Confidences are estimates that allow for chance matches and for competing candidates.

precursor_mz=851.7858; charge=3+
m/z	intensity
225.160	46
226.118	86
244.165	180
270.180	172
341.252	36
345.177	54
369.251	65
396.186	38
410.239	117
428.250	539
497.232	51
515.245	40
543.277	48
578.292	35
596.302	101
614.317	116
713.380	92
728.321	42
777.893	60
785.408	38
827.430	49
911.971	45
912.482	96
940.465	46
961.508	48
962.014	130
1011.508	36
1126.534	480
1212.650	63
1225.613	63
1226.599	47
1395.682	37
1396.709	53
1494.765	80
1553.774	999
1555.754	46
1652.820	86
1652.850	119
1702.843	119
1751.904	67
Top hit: ATATSTVVAVVPEDGSNKIVADPSPK
Assignment confidence: high
Modified residues: none
Calculated monoisotopic mass: 2552.3334 Da
Matched intensity: 69%
Cleavages seen: 12 of 25
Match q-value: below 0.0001
Species: Sordaria macrospora
Measured neutral mass: 2552.336 Da
Order not fixed by the main ion series: A1-T4, S5-V7, P12-D14, G15-I19, P23-S24, P25-K26
Labelled peaks: 1553.77 y15; 428.25 y4; 244.17 y2; 270.18 int(VVA); 962.01 b20-NH3^2; 1652.85 y16; 410.24 y4-H2O; 614.32 y6; 596.30 y6-H2O; 912.48 b19-NH3^2; 713.38 y7; 226.12 b3-H2O; 1751.90 y17; 369.25 int(VVAV); 1212.65 y12; 345.18 b4; 961.51 y19^2; 543.28 y5; 911.97 y18^2; 515.25 b6-H2O; 341.25 int(KIV)

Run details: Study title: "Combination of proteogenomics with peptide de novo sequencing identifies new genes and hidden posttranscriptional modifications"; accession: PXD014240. Source organism: Sordaria macrospora. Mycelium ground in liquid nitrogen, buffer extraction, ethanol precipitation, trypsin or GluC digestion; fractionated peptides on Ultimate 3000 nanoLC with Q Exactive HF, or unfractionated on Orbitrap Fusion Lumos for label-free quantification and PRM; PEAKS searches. Enzymatic digestion was performed using trypsin.